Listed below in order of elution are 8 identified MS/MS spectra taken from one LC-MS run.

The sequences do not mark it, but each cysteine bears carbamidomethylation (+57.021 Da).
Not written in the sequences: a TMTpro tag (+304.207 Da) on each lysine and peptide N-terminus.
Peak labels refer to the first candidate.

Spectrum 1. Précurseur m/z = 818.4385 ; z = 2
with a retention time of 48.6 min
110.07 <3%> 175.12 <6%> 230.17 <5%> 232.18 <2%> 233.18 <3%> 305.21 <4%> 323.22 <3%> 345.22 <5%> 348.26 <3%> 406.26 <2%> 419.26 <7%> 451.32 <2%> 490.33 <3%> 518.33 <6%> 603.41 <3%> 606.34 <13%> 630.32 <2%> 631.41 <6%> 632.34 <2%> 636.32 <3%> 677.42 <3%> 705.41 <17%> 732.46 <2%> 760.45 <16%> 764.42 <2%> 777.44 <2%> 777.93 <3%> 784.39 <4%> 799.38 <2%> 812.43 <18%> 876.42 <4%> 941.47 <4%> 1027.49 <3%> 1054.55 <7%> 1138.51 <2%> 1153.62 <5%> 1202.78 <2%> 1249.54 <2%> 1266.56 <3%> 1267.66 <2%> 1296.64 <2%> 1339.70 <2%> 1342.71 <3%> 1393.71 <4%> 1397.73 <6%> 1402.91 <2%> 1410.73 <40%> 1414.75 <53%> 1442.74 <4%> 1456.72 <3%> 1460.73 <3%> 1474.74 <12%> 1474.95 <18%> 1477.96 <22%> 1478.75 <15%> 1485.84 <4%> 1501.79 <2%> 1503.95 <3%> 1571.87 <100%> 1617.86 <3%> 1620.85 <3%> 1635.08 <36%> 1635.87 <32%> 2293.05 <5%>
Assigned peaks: 175.12 y1 | 345.22 y3 | 632.34 y6 | 876.42 y8 | 419.26 b1 | 518.33 b2 | 631.41 b3 | 760.45 b4 | 812.43 y8-CH4SO | 941.47 y9-CH4SO | 1054.55 y10-CH4SO | 1153.62 y11-CH4SO | 490.33 a2 | 603.41 a3 | 732.46 a4 | 1635.87 prec | 305.21 whole tag
Likeliest peptide: NVIEPM[+15.9949]ASEGLR
Probability: 0.90
Also possible: nothing close
Backbone bonds with an ion: 7 of 11 | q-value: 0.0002

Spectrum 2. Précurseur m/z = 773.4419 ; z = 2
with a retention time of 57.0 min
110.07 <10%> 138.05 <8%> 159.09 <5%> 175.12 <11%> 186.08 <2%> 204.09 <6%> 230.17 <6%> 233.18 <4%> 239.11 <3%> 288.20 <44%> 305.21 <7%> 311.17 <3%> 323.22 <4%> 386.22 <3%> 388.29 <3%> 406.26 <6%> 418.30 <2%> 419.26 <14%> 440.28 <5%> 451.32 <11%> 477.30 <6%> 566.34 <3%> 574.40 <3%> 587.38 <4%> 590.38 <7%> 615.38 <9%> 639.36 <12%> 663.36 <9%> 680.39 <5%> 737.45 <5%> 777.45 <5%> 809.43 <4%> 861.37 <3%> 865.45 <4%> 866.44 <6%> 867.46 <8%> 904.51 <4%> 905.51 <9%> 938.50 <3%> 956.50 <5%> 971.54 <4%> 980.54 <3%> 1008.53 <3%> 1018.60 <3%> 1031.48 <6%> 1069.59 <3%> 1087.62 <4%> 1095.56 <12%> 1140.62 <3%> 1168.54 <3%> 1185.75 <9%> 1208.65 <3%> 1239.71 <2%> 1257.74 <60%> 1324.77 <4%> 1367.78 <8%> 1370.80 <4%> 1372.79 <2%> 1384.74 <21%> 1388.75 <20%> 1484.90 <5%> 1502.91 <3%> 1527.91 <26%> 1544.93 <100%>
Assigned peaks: 451.32 y1 | 566.34 y2 | 680.39 y3 | 809.43 y4 | 956.50 y5 | 1069.59 y6 | 1140.62 y7 | 406.26 b1 | 477.30 b2 | 590.38 b3 | 737.45 b4 | 980.54 b6 | 1095.56 b7 | 663.36 y3-NH3 | 938.50 y5-H2O | 305.21 whole tag
Likeliest peptide: TALFENDK
Probability: 0.90
Also possible: nothing close
Backbone bonds with an ion: 7 of 7 | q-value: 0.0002

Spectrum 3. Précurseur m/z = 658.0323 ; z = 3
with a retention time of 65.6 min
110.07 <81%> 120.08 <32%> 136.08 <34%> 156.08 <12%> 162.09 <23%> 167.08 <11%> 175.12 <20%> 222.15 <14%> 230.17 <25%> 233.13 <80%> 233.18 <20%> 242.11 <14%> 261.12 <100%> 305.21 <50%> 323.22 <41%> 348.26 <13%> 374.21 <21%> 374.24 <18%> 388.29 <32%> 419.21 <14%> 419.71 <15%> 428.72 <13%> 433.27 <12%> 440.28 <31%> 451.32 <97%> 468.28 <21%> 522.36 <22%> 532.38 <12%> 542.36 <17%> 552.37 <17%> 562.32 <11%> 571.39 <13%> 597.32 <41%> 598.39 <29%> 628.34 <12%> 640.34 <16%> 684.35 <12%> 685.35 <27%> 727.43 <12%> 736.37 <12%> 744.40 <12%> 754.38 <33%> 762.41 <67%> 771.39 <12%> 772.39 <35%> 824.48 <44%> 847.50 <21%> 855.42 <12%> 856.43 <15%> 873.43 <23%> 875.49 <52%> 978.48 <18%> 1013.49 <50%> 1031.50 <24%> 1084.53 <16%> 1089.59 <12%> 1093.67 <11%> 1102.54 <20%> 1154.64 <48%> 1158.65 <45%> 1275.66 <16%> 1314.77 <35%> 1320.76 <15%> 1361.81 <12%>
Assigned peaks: 451.32 y1 | 598.39 y2 | 727.43 y3 | 824.48 y4 | 433.27 b1 | 762.41 b5 | 875.49 b6 | 744.40 b5-H2O | 847.50 a6 | 120.08 imm(F) | 305.21 whole tag
Likeliest peptide: QANSGLICPEFK
Probability: 0.99
Also possible: nothing close
Backbone bonds with an ion: 7 of 11 | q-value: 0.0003

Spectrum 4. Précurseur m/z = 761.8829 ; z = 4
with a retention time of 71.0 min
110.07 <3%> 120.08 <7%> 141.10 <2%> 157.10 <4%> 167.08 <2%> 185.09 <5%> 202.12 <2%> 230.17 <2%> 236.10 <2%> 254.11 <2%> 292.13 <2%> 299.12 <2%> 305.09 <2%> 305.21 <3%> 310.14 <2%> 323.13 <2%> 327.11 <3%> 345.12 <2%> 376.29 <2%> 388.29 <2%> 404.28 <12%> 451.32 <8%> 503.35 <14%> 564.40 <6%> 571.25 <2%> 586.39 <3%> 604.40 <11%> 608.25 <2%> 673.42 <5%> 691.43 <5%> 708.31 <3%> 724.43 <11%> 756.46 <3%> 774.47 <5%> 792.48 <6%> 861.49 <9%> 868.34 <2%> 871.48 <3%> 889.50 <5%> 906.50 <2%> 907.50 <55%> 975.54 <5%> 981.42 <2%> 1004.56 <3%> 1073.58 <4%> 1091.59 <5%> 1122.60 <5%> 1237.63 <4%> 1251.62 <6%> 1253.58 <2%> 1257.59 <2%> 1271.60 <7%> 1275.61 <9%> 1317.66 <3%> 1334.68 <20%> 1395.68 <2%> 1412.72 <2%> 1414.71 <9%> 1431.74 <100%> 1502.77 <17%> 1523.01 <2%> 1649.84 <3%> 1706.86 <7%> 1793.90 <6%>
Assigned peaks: 451.32 y1 | 564.40 y2 | 724.43 y3 | 861.49 y4 | 975.54 y5 | 1122.60 y6 | 1237.63 y7 | 1334.68 y8 | 1431.74 y9 | 1502.77 y10 | 1649.84 y11 | 1706.86 y12 | 1793.90 y13 | 404.28 b1 | 503.35 b2 | 604.40 b3 | 691.43 b4 | 792.48 b5 | 907.50 b6 | 1004.56 b7 | 1091.59 b8 | 1251.62 b9 | 1395.68 b11 | 1317.66 y8-NH3 | 1414.71 y9-NH3 | 586.39 b3-H2O | 673.42 b4-H2O | 774.47 b5-H2O | 889.50 b6-H2O | 1073.58 b8-H2O | 376.29 a1 | 157.10 int PS-CO | 167.08 int PS-H2O | 185.09 int PS | 292.13 int SGF | 305.09 int CSG | 310.14 int PPD | 327.11 int PSC-H2O | 345.12 int PSC | 571.25 int PPDFN | 708.31 int PPDFNH | 110.07 imm(H) | 120.08 imm(F) | 305.21 whole tag
Likeliest peptide: VVTSTDPSCSGFAPPDFNHCLK
Probability: 0.99
Also possible: nothing close
Backbone bonds with an ion: 21 of 21 | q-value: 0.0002

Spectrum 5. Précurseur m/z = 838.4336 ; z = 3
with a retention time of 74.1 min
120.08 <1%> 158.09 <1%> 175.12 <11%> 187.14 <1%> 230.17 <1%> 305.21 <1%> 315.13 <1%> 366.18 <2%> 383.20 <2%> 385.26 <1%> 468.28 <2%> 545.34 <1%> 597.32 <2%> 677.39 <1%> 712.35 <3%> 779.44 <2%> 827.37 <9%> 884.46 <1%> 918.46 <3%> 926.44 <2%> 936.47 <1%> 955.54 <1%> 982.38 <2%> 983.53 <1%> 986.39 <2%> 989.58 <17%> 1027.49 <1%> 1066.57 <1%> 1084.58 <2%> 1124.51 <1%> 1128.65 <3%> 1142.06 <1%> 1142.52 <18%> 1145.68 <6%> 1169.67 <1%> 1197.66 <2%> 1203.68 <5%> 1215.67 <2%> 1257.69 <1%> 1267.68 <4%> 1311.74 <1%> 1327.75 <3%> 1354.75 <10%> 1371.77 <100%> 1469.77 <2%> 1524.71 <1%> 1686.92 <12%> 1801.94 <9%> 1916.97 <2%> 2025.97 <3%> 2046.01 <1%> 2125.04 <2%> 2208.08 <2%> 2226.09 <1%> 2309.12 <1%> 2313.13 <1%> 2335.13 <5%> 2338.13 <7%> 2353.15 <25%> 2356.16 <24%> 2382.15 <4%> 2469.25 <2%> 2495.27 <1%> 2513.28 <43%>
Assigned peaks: 175.12 y1 | 545.34 y5 | 779.44 y7 | 989.58 y9 | 1145.68 y10 | 1371.77 y12 | 1686.92 y15 | 1801.94 y16 | 1916.97 y17 | 2046.01 y18 | 468.28 b1 | 597.32 b2 | 712.35 b3 | 827.37 b4 | 926.44 b5 | 1027.49 b6 | 1142.52 b7 | 1524.71 b10 | 2025.97 b15 | 2125.04 b16 | 2226.09 b17 | 158.09 y1-NH3 | 1128.65 y10-NH3 | 1257.69 y11-NH3 | 1354.75 y12-NH3 | 677.39 y12-H2O 2+ | 1469.77 y13-NH3 | 1124.51 b7-H2O | 2208.08 b17-H2O | 2513.28 prec | 383.20 int PER | 120.08 imm(F) | 305.21 whole tag
Likeliest peptide: YEDDVTDPERPLSFGVTLR
Probability: 0.99
Also possible: nothing close
Backbone bonds with an ion: 15 of 18 | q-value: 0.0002

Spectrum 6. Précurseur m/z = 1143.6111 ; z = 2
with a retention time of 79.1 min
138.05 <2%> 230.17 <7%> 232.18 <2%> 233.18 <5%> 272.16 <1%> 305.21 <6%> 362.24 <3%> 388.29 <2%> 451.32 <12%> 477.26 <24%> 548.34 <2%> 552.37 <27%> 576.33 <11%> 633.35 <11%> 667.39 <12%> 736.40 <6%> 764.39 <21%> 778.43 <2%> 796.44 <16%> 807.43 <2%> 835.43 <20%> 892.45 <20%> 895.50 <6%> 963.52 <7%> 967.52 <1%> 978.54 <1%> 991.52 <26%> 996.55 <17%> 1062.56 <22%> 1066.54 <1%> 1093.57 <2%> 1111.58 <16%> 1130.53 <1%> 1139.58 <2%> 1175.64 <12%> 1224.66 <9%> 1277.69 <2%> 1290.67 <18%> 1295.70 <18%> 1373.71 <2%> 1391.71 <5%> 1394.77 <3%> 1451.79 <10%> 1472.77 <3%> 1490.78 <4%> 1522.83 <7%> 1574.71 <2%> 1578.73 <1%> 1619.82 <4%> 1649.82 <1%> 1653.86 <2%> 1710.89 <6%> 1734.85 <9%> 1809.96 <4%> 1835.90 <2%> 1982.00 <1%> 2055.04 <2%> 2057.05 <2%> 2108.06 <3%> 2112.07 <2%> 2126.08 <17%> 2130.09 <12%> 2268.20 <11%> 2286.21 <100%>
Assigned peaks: 451.32 y1 | 552.37 y2 | 667.39 y3 | 796.44 y4 | 895.50 y5 | 996.55 y6 | 1111.58 y7 | 1224.66 y8 | 1295.70 y9 | 1394.77 y10 | 1451.79 y11 | 1522.83 y12 | 1653.86 y13 | 1710.89 y14 | 1809.96 y15 | 362.24 b1 | 477.26 b2 | 576.33 b3 | 633.35 b4 | 764.39 b5 | 835.43 b6 | 892.45 b7 | 991.52 b8 | 1062.56 b9 | 1175.64 b10 | 1290.67 b11 | 1391.71 b12 | 1490.78 b13 | 1619.82 b14 | 1734.85 b15 | 1835.90 b16 | 778.43 y4-H2O | 978.54 y6-H2O | 1093.57 y7-H2O | 1277.69 y9-H2O | 1373.71 b12-H2O | 1472.77 b13-H2O | 548.34 a3 | 736.40 a5 | 807.43 a6 | 963.52 a8 | 2286.21 prec | 305.21 whole tag
Likeliest peptide: GDVGMAGVAIDTVEDTK
Probability: 0.99
Also possible: nothing close
Backbone bonds with an ion: 16 of 16 | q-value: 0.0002

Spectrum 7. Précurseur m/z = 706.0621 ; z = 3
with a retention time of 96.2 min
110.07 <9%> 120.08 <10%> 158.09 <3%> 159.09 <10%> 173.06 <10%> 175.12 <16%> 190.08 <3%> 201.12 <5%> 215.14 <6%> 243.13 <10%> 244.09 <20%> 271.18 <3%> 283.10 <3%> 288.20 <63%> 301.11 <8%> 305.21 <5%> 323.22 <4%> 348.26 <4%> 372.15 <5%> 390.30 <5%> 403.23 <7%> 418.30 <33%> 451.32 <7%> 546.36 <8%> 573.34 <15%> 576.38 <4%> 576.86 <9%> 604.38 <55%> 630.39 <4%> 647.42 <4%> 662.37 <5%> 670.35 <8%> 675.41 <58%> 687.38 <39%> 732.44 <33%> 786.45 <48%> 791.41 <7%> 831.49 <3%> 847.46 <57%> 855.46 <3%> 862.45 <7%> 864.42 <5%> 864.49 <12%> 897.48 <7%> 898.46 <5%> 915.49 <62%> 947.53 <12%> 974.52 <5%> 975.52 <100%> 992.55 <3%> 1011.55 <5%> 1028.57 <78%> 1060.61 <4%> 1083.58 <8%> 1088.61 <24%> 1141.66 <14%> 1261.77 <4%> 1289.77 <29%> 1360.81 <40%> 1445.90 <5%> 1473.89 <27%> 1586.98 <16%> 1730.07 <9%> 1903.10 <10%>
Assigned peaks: 175.12 y1 | 288.20 y2 | 403.23 y3 | 573.34 y5 | 687.38 y6 | 786.45 y7 | 915.49 y8 | 1028.57 y9 | 1141.66 y10 | 418.30 b1 | 604.38 b2 | 675.41 b3 | 732.44 b4 | 847.46 b5 | 975.52 b6 | 1088.61 b7 | 158.09 y1-NH3 | 271.18 y2-NH3 | 670.35 y6-NH3 | 897.48 y8-H2O | 898.46 y8-NH3 | 1011.55 y9-NH3 | 390.30 a1 | 576.38 a2 | 647.42 a3 | 947.53 a6 | 1060.61 a7 | 173.06 int GD | 215.14 int LE-CO | 243.13 int LE | 244.09 int DQ | 301.11 int GDQ | 372.15 int AGDQ | 159.09 imm(W) | 305.21 whole tag
Likeliest peptide: LWAGDQILEVNGIDLR
Probability: 0.99
Also possible: nothing close
Backbone bonds with an ion: 14 of 15 | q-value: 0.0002

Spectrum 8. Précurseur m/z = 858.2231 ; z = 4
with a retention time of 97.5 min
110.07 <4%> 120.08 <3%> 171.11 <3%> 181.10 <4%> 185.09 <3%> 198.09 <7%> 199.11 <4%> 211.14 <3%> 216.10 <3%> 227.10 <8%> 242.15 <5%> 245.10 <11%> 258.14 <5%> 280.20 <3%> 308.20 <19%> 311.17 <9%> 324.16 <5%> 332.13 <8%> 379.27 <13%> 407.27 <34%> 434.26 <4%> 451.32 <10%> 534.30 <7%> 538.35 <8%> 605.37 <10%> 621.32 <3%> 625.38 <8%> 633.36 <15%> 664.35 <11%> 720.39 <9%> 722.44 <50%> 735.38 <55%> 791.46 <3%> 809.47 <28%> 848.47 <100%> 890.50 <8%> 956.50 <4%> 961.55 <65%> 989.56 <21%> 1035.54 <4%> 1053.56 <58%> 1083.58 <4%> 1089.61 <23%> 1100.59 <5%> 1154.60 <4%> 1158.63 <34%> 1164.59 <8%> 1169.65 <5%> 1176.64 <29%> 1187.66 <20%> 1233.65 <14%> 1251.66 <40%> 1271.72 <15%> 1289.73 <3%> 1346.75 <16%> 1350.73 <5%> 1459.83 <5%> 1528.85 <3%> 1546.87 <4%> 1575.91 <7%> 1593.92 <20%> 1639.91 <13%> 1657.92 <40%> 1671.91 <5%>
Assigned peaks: 451.32 y1 | 538.35 y2 | 625.38 y3 | 722.44 y4 | 809.47 y5 | 956.50 y6 | 1053.56 y7 | 1154.60 y8 | 1251.66 y9 | 1350.73 y10 | 1657.92 y13 | 434.26 b1 | 664.35 b3 | 735.38 b4 | 848.47 b5 | 961.55 b6 | 1089.61 b7 | 1176.64 b8 | 1289.73 b9 | 1346.75 b10 | 1459.83 b11 | 1546.87 b12 | 791.46 y5-H2O | 989.56 y7-CH4SO | 1035.54 y7-H2O | 1187.66 y9-CH4SO | 1233.65 y9-H2O | 1593.92 y13-CH4SO | 1639.91 y13-H2O | 1158.63 b8-H2O | 1271.72 b9-H2O | 1528.85 b12-H2O | 171.11 int IG | 181.10 int PT-H2O | 185.09 int SP | 198.09 int QS-H2O | 199.11 int PT | 211.14 int PL | 216.10 int QS | 227.10 int PE | 242.15 int LQ | 245.10 int PM[+15.9949] | 258.14 int SIG | 308.20 int PPL | 324.16 int PEP | 332.13 int PM[+15.9949]S | 407.27 int PPLV | 605.37 int PPLVPT | 633.36 int PEPPLV
Likeliest peptide: ETEALLQSIGISPEPPLVPTPM[+15.9949]SPSSK
Probability: 0.99
Also possible: nothing close
Backbone bonds with an ion: 22 of 26 | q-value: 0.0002

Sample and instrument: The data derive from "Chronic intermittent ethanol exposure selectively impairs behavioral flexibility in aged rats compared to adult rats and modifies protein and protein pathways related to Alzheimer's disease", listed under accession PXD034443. Sample source (organism): Rattus norvegicus. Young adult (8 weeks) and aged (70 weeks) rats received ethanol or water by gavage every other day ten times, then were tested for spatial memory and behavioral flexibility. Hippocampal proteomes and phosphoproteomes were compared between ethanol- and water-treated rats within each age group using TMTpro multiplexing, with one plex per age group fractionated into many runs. Conditions of this sample: material: hippocampus; time: aged (70 weeks old at start); tmt mix: ethanol gavage and water gavage rats; fraction: 17. Proteolytic enzyme: trypsin. The peptides were measured on Q Exactive HF.